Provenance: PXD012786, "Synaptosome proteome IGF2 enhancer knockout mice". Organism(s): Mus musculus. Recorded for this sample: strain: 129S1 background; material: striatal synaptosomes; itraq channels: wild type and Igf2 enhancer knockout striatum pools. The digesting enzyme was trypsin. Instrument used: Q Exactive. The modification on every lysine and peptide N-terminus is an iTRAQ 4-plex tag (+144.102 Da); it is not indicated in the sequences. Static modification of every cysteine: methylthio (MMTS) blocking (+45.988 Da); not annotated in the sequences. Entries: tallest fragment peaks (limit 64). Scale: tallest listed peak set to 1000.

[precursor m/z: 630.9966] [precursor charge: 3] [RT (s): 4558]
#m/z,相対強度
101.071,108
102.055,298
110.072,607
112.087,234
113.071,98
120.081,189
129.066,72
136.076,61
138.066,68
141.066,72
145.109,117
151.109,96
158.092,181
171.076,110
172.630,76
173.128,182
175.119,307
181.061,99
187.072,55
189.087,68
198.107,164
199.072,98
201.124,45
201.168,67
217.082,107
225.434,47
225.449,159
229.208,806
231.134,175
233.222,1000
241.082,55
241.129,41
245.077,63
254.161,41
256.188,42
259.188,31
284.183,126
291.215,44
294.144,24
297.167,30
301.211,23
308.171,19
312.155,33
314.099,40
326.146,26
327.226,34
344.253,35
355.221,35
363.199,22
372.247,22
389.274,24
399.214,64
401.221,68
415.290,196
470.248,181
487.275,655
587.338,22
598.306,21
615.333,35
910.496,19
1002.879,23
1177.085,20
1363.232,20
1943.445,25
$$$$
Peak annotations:
| m/z | ion |
|---|---|
| 175.119 | y1 +R |
| 301.211 | b1 +R |
| 151.109 | b1^2 |
| 372.247 | b2 +A |
| 487.275 | b3 +D |
| 615.333 | b4 +Q |
| 308.171 | b4^2 |
| 158.092 | y1-17 |
| 355.221 | b2-17 |
| 470.248 | b3-17 |
| 598.306 | b4-17 |
| 344.253 | a2 |
| 587.338 | a4 |
| 101.071 | Q immonium |
| 102.055 | E immonium |
| 112.087 | R-17 immonium |
| 145.109 | tag ion |
Peptide call: RADQLADESLESTRR
Estimated confidence: probable, 90%
Modifications: only the fixed ones; Calculated mass: 1889.9677 Da; Precursor error: +0.1 ppm; Explained intensity: 30%; Bond coverage: 5 of 14; Protein's organism: Mus musculus; Stretches of unproven order: L5-R14